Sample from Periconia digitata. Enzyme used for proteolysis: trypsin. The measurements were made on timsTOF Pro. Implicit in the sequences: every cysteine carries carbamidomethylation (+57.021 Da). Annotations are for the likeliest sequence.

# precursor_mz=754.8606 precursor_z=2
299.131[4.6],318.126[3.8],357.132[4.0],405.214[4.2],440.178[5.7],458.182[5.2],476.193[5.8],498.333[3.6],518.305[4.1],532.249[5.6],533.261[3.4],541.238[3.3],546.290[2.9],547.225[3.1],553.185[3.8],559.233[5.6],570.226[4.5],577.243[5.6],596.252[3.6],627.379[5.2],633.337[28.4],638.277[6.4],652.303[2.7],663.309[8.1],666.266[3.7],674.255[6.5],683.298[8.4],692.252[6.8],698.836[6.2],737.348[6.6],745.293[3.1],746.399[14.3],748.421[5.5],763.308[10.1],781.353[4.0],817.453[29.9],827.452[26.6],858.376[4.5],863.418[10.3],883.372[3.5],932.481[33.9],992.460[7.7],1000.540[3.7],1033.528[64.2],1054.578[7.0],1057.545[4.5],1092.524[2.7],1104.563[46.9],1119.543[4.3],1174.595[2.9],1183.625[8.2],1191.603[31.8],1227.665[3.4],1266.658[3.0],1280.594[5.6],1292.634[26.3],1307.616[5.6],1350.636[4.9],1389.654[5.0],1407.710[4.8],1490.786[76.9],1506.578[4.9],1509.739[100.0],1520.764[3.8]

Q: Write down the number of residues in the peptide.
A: Its length is 14 residues.

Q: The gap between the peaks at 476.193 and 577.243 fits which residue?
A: The residue matching the gap of 101.050 is threonine (T), residue mass 101.048.

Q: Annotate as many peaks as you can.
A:
318.126	b3
458.182	b5-18
476.193	b5
518.305	y4
559.233	b6-18
577.243	b6
633.337	y5
674.255	b7-18
745.293	b8-18
763.308	b8
817.453	y7
858.376	b9-18
932.481	y8
1033.528	y9
1104.563	y10
1174.595	y11-17
1191.603	y11
1292.634	y12
1389.654	y13-18

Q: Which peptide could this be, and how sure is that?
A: TDTSATDALDLMVR
ID confidence: 99%
Probably co-isolated: YYENLAEELPLR (2+), giving y4 498.333, y5 627.379, b5 683.298, y7 827.452, b7 883.372, y9 1054.578, y10 1183.625